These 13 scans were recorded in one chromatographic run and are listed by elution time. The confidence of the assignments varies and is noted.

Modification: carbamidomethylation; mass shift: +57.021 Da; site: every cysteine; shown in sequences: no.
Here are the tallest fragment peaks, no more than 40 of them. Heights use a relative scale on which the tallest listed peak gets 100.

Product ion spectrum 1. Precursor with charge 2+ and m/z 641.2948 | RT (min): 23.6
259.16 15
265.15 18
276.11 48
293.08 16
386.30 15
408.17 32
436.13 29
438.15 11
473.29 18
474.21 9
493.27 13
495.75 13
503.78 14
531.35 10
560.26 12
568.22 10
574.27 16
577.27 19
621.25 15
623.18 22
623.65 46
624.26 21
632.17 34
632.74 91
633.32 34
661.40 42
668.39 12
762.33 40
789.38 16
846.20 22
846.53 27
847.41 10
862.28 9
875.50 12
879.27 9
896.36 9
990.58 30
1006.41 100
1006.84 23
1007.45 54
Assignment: FQCGGASTSPAAK - very strong, 99%
Mods: only the fixed ones; Mass error: -5.4 ppm; Residues the ladder does not order: F1-Q2, G5-A6, P10-K13
Ion assignments: 259.16: b2-NH3, 276.11: b2, 386.30: y4, 408.17: a3, 436.13: b3, 473.29: y5, 493.27: b4, 503.78: y11++, 574.27: y6, 621.25: b6, 632.74: precursor-H2O++, 661.40: y7, 789.38: y9, 846.53: y10, 847.41: y10 13C, 879.27: b9-NH3, 896.36: b9, 1006.41: y11

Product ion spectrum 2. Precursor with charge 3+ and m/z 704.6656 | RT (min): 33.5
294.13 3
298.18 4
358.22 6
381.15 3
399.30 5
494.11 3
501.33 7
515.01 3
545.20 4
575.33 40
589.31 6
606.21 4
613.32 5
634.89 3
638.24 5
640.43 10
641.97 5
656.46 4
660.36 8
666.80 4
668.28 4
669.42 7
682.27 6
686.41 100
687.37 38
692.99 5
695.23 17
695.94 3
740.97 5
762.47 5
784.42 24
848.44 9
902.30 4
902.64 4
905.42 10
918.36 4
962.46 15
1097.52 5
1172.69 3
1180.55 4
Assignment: TSNNQSAALSTEGAAAHPEAGK - strong, 90%
Mods: none; Mass error: -6.1 ppm; Residues the ladder does not order: T1-S2, A7-L9, S10-A14, P18-K22
Ion assignments: 399.30: b4-H2O, 501.33: y5, 545.20: b5, 613.32: y13++, 638.24: y6, 666.80: b14++, 686.41: b7-NH3, 687.37: b7-NH3 13C, 740.97: y16++, 762.47: y8-H2O, 784.42: y17++, 848.44: y18++, 905.42: y19++, 962.46: y20++

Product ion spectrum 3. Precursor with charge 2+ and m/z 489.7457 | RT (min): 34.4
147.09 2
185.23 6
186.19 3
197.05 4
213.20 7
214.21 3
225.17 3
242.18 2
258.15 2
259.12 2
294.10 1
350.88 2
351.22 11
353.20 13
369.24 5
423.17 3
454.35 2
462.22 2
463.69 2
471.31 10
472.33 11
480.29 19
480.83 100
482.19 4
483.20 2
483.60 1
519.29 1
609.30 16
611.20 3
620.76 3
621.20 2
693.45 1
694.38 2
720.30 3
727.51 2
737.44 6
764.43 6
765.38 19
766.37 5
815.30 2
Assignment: QLQEEGFK - very strong, 99%
Mods: none; Mass error: -5.1 ppm; Residues the ladder does not order: Q1-L2, G6-K8
Ion assignments: 225.17: b2-NH3, 351.22: y3, 353.20: b3-NH3, 369.24: y6++, 471.31: a4, 480.29: y4, 480.83: precursor-H2O++, 482.19: b4-NH3, 609.30: y5, 611.20: b5-NH3, 720.30: y6-NH3, 737.44: y6

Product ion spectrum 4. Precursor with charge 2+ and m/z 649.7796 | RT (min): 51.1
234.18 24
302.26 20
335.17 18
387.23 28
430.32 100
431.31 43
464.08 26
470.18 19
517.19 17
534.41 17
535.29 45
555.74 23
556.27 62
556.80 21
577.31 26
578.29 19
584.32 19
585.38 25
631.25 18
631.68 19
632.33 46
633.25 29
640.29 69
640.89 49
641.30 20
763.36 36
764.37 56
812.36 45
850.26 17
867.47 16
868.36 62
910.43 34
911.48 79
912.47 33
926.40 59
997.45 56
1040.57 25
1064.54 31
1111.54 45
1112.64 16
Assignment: MGIANYNAECR - very strong, 99%
Mods: only the fixed ones; Mass error: -7.5 ppm; Residues the ladder does not order: Y6-N7, A8-E9, C10-R11
Ion assignments: 302.26: b3, 335.17: y2, 464.08: y3 or y7++, 470.18: b5-NH3, 517.19: y4-H2O, 535.29: y4, 555.74: y9++, 584.32: y10++, 631.25: y5-H2O, 632.33: b6-H2O, 640.29: precursor-H2O++, 764.37: b7, 812.36: y6, 926.40: y7, 997.45: y8

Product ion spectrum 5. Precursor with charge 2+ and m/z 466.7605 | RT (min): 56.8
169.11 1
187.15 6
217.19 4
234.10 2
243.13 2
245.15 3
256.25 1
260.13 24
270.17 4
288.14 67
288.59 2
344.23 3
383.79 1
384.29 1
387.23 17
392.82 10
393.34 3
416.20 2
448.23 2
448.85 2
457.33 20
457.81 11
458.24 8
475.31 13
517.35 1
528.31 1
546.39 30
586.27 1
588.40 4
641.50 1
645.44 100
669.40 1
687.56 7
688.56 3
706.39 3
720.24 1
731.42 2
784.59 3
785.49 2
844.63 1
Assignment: TWVAGALSK - very strong, 99%
Mods: none; Mass error: -6.7 ppm; Residues the ladder does not order: T1-W2, G5-A6, L7-K9
Ion assignments: 217.19: y2-NH3, 260.13: a2, 270.17: b2-H2O, 288.14: b2, 387.23: b3, 457.33: y5-H2O, 457.81: precursor-H2O++, 475.31: y5, 546.39: y6, 586.27: b6, 645.44: y7

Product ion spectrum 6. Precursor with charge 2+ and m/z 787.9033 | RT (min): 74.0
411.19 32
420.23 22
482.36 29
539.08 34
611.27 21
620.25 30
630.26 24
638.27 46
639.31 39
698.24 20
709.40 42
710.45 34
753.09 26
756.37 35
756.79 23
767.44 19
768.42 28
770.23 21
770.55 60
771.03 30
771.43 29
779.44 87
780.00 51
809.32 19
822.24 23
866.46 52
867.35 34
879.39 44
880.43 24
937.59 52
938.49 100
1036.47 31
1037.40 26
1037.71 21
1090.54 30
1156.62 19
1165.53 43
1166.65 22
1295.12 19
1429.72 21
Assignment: APIEGAVAVM(ox)SLSDAK - strong, 90%
Mods: oxidation on M10; Mass error: -6.4 ppm; Residues the ladder does not order: A1-E4, G5-A6, S11-L12, S13-K16
Ion assignments: 411.19: b4, 420.23: y4, 620.25: y6, 638.27: b7, 709.40: b8, 767.44: y7, 866.46: y8, 867.35: y8 13C, 937.59: y9, 1036.47: y10, 1037.40: y10 13C, 1090.54: y11-NH3

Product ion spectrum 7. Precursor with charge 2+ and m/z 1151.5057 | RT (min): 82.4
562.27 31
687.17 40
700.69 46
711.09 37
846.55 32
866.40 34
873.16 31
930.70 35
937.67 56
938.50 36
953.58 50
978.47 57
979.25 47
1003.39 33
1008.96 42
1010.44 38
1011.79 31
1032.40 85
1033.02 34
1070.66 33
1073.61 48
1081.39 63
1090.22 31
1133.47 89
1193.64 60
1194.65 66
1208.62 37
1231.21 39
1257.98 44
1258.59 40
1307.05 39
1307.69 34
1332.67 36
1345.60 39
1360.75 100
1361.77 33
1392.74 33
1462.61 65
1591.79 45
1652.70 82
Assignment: SAGSEMSTAAQAEGAIEGTGADYK - weak, 60%
Ion assignments: 711.09: y7, 953.58: y9, 1003.39: b11-H2O, 1081.39: y11, 1462.61: b16, 1591.79: b17, 1652.70: y17

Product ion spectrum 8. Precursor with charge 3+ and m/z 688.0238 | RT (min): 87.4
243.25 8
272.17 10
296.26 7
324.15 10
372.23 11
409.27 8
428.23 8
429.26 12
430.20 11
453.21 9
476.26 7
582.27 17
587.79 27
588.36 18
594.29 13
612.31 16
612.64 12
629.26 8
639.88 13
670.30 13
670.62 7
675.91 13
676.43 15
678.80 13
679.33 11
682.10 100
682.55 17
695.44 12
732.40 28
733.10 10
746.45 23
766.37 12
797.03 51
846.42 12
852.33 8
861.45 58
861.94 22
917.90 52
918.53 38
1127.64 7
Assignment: QVIEEVNTVVNAATGGAHPR - very strong, 99%
Mods: none; Mass error: -5.2 ppm; Residues the ladder does not order: Q1-V2, V6-V10, N11-A12, G15-A17, P19-R20
Ion assignments: 272.17: y2, 324.15: b3-NH3, 409.27: y3, 453.21: b4-NH3, 476.26: y10++, 582.27: b5-NH3, 594.29: y6, 612.31: y18+++, 670.30: a6, 682.10: precursor-H2O+++, 695.44: y7, 732.40: y15++, 766.37: y8, 797.03: y16++, 861.45: y17++, 917.90: y18++

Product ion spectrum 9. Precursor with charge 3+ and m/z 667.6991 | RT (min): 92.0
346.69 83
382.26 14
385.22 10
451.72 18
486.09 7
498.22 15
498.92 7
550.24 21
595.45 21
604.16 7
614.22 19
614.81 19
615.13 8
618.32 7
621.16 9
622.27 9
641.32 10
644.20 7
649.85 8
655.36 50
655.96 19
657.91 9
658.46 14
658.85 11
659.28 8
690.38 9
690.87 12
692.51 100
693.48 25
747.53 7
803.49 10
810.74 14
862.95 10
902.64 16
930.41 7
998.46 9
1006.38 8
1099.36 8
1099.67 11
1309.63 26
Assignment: ALQAASHGFDTPLPPLPIR - strong, 90%
Mods: none; Mass error: -4.4 ppm; Residues the ladder does not order: L2-D10, P12-L13, P17-R19
Ion assignments: 346.69: y6++, 385.22: y3, 451.72: y8++, 498.22: y4, 550.24: b11++, 595.45: y5, 644.20: y18+++, 655.36: b13++, 692.51: y6, 693.48: y6 13C, 902.64: y8, 998.46: b10, 1099.67: b11, 1309.63: b13

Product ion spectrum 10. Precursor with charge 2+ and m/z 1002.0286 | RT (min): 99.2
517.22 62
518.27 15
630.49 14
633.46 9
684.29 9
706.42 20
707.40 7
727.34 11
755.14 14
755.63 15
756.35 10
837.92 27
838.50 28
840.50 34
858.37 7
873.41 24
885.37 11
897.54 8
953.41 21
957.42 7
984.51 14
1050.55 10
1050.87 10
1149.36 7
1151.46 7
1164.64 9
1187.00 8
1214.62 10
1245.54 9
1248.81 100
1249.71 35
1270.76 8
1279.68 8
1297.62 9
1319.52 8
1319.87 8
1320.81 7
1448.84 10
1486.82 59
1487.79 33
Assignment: WAAPEEAPTPLPLIPASSR - very strong, 99%
Mods: none; Mass error: -4.9 ppm; Residues the ladder does not order: W1-A2, P4-E5, P10-L11, P12-L13, P15-R19
Ion assignments: 517.22: y5, 518.27: y5 13C, 630.49: y6, 684.29: b6, 727.34: a7, 755.14: b7, 837.92: y16++, 840.50: y8, 873.41: y17++, 953.41: b9, 1050.87: y10, 1151.46: y11, 1248.81: y12, 1249.71: y12 13C, 1319.87: y13, 1320.81: y13 13C, 1448.84: y14, 1486.82: b14, 1487.79: b14 13C

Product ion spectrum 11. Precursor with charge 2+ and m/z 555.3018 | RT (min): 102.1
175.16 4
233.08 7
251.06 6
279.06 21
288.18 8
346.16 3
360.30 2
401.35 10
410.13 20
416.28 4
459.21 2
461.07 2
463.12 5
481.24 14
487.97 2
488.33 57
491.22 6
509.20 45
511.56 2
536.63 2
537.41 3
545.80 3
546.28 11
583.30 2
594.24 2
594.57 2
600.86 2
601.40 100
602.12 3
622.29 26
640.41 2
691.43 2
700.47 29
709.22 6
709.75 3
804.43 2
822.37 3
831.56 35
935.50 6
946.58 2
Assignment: YDMVISLLR - very strong, 99%
Mods: none; Mass error: -5.4 ppm; Residues the ladder does not order: none
Ion assignments: 175.16: y1, 251.06: a2, 279.06: b2, 288.18: y2, 401.35: y3, 410.13: b3, 416.28: y7++, 481.24: a4, 488.33: y4, 491.22: b4-H2O, 509.20: b4, 546.28: precursor-H2O++, 594.24: a5, 601.40: y5, 622.29: b5, 700.47: y6, 709.22: b6, 804.43: b7-H2O, 822.37: b7, 831.56: y7, 935.50: b8, 946.58: y8

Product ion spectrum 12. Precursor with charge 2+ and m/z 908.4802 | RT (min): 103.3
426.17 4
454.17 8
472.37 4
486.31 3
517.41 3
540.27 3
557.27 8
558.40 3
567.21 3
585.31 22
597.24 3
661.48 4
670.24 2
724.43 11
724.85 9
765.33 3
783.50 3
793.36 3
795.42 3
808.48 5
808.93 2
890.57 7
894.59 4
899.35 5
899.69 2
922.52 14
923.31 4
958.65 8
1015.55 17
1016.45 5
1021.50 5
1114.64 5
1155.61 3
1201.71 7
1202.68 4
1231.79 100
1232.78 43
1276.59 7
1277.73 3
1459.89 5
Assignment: AEGVDIPIVNFGSSGVVR - strong, 90%
Mods: none; Mass error: -3.8 ppm; Residues the ladder does not order: A1-V4, P7-I8, G12-S13, S14-R18
Ion assignments: 454.17: b5-H2O, 472.37: b5, 517.41: y5, 585.31: b6, 661.48: y7, 795.42: b8, 808.48: y8, 894.59: b9, 899.69: precursor-H2O++, 922.52: y9, 1021.50: y10, 1155.61: b11, 1231.79: y12, 1232.78: y12 13C, 1459.89: y14

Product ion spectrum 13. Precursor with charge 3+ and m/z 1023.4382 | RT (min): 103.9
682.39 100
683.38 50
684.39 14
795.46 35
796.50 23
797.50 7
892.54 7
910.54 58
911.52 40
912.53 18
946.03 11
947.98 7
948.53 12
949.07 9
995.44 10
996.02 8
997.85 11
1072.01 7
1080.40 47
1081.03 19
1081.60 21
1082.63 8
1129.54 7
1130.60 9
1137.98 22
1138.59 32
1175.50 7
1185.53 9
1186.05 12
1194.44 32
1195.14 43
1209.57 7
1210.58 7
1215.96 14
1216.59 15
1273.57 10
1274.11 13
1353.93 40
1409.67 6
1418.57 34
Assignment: SFECDGDTYVLDKAEEEGIDLPYSCR - strong, 90%
Mods: only the fixed ones; Mass error: -4.4 ppm; Residues the ladder does not order: S1-D5, G6-D7, T8-Y9, L11-E16, E17-I19, P22-R26
Ion assignments: 682.39: y5, 683.38: y5 13C, 795.46: y6, 796.50: y6 13C, 892.54: y7-H2O, 910.54: y7, 911.52: y7 13C, 947.98: y16++, 997.85: y17++, 1080.40: y9 or b19++, 1129.54: y19++, 1194.44: b21++, 1209.57: y10, 1210.58: y10 13C, 1215.96: y21++

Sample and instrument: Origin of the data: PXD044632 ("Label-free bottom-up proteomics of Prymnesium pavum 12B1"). The sample derives from Prymnesium parvum. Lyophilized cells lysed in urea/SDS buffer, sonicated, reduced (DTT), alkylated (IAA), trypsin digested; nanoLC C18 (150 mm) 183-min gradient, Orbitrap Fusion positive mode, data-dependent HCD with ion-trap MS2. Conditions of this sample: strain: 12B1; material: lyophilized cell pellet; extract: tryptic peptides (urea/SDS lysate). The protease used was trypsin. Spectra were acquired by CID fragmentation; the instrument was Orbitrap Fusion. Expect fragment mass errors of up to 0.5 m/z.